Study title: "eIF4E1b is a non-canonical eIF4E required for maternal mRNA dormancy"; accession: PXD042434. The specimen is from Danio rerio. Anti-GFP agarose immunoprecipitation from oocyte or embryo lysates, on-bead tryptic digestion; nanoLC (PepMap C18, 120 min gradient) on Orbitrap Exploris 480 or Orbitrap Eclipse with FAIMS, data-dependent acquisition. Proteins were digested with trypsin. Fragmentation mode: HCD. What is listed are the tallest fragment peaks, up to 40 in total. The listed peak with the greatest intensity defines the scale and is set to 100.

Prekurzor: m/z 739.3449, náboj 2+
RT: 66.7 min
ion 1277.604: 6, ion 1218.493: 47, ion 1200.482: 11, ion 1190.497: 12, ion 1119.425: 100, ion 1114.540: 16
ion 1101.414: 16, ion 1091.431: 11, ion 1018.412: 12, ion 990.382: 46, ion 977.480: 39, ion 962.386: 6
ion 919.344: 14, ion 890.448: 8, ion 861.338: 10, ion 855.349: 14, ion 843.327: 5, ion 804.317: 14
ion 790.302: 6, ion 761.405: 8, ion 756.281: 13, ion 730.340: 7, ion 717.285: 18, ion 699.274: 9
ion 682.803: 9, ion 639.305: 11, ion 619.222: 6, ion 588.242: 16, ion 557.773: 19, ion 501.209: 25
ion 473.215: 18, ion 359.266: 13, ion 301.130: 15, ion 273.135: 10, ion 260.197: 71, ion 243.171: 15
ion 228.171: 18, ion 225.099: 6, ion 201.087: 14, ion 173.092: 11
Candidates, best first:
1. AEYHSESGEEVKL (very high)
Mods: none
Elemental formula: C63H96N16O25
Calculated mass: 1476.6733 Da
Intensity explained: 90%
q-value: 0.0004
Peptide ends: one end was not made by the enzyme
Order taken from the database: A1-E2, K12-L13
Matched peaks:
ion 1277.604: 6 (y11), ion 1218.493: 47 (b11), ion 1200.482: 11 (b11-H2O), ion 1190.497: 12 (a11), ion 1119.425: 100 (b10), ion 1114.540: 16 (y10)
ion 1101.414: 16 (b10-H2O), ion 1091.431: 11 (a10), ion 1018.412: 12 (?), ion 990.382: 46 (b9), ion 977.480: 39 (y9), ion 962.386: 6 (a9)
ion 919.344: 14 (?), ion 890.448: 8 (y8), ion 861.338: 10 (b8), ion 855.349: 14 (?), ion 843.327: 5 (b8-H2O), ion 804.317: 14 (b7)
ion 790.302: 6 (?), ion 761.405: 8 (y7), ion 756.281: 13 (?), ion 730.340: 7 (parent-H2O 2+), ion 717.285: 18 (b6), ion 699.274: 9 (b6-H2O)
ion 682.803: 9 (?), ion 639.305: 11 (y11 2+), ion 619.222: 6 (?), ion 588.242: 16 (b5), ion 557.773: 19 (y10 2+), ion 501.209: 25 (b4)
ion 473.215: 18 (a4), ion 359.266: 13 (y3), ion 301.130: 15 (YH internal), ion 273.135: 10 (YH-CO internal), ion 260.197: 71 (y2), ion 243.171: 15 (y2-NH3)
ion 228.171: 18 (VK internal), ion 225.099: 6 (HS internal), ion 201.087: 14 (b2), ion 173.092: 11 (a2)